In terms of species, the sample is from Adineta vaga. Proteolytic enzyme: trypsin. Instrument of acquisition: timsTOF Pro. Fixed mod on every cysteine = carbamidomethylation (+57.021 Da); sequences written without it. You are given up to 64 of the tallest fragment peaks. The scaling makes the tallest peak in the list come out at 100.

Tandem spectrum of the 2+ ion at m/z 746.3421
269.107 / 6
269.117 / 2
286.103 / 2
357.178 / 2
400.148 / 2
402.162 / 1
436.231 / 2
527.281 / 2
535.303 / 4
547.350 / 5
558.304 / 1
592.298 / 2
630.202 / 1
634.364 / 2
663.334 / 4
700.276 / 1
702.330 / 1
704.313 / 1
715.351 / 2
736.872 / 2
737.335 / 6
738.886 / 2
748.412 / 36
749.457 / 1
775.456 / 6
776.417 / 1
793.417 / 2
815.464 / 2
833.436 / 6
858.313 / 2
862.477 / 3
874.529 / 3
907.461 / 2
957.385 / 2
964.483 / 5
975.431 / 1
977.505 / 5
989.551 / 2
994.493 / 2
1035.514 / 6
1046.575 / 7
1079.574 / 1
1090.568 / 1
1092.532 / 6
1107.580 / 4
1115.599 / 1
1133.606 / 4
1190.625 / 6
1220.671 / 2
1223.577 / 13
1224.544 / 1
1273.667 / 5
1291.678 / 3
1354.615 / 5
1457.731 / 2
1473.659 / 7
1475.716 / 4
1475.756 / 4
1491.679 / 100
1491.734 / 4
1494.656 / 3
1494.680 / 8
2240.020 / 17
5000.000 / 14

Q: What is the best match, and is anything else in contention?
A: HMMDDDLVVFNR
Estimated probability: 0.99

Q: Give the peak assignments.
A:
ion	m/z
b2	269.107
b3	400.148
y3	436.231
y4	535.303
b5	630.202
y5	634.364
precursor-18^2+	737.335
b7	858.313
y7	862.477
b8	957.385
y8	977.505
y9	1092.532
y10	1223.577
y11	1354.615
precursor	1491.679

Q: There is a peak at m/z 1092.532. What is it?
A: That peak, m/z 1092.532, is y9: the last 9 residues (DDDLVVFNR), charge 1+.